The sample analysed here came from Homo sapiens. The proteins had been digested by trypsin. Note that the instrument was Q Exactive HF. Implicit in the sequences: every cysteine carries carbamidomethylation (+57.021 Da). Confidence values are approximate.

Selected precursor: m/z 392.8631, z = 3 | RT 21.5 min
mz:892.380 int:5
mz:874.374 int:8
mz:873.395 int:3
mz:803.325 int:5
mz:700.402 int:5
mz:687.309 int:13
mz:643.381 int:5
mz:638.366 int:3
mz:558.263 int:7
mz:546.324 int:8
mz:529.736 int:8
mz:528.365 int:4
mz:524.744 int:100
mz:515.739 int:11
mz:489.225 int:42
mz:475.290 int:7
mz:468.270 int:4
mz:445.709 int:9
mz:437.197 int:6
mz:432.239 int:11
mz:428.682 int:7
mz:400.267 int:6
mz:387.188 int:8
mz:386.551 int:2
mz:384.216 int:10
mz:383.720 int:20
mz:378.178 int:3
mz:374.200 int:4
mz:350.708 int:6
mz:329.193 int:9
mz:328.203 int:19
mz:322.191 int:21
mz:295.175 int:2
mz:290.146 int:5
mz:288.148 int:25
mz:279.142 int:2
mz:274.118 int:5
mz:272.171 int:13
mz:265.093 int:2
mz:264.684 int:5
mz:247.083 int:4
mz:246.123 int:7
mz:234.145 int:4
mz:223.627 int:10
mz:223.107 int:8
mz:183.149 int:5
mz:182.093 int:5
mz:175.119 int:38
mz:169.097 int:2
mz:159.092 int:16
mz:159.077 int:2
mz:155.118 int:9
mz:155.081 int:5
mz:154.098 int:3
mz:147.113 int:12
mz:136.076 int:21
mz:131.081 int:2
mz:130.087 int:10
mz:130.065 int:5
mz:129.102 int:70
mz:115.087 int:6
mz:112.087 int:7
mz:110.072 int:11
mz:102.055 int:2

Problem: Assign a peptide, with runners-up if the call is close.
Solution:
  KASWEERDR (high)

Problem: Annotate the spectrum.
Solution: y1+ = 175.119, y2+ = 290.146, y3++ = 223.627, y4++ = 288.148, y6++ = 445.709, y7++ = 489.225, y8++ = 524.744, y4-NH3+ = 558.263, y4-H2O++ = 279.142, y5-NH3+ = 687.309, y6-NH3++ = 437.197, y8-H2O++ = 515.739, p-NH3+++ = 387.188, int(AS-CO) = 131.081, int(AS) = 159.077, int(SW-CO) = 246.123, int(SW) = 274.118, imm(E) = 102.055, imm(R-NH3) = 112.087, imm(W) = 159.092

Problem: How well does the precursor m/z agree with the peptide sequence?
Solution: The error is -0.7 ppm relative to the theoretical m/z of 392.8634.

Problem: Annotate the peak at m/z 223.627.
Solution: The ion observed at m/z 223.627 is y3++. It represents the last 3 residues (RDR), charge 2+.

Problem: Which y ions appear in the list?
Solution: y1, y2, y3, y4, y6, y7 and y8.

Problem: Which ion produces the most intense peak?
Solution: m/z 524.744 corresponds to y8++, i.e. the last 8 residues (ASWEERDR), charge 2+.